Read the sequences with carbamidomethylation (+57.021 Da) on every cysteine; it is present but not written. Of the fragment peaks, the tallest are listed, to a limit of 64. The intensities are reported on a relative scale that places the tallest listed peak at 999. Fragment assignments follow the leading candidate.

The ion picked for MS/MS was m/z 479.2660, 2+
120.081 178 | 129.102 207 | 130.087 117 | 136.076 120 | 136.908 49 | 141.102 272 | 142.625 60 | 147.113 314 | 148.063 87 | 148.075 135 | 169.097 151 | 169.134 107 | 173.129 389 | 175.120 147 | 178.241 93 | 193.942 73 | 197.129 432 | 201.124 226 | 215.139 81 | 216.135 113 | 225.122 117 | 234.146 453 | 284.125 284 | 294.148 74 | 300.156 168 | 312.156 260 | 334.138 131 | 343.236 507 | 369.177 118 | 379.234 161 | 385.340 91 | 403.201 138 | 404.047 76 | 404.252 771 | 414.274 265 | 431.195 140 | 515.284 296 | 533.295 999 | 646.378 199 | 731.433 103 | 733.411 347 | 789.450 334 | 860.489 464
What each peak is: 129.102 = y1-H2O, 130.087 = y1-NH3, 147.113 = y1, 173.129 = int(LS-CO), 197.129 = a2, 201.124 = int(LS), 216.135 = y2-H2O, 225.122 = b2, 234.146 = y2, 294.148 = b3-H2O, 300.156 = int(LEG), 312.156 = b3, 404.252 = y4, 515.284 = y5-H2O, 533.295 = y5, 646.378 = y6, 733.411 = y7
Best match: (pyro)-QLSLEGLSK
Probability: 99%
PTMs: cyclisation to pyroglutamate on the N-terminus
Formula: C42H72N10O15
Calculated mass: 956.5179 Da
Cleavages seen: 6 of 8
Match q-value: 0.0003
Precursor neutral mass: 956.517 Da

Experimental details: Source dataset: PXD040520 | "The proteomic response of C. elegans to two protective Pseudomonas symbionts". The sample was sourced from Caenorhabditis elegans. The proteins were cleaved with trypsin. MS2 spectra: HCD, acquired on Orbitrap Fusion Lumos.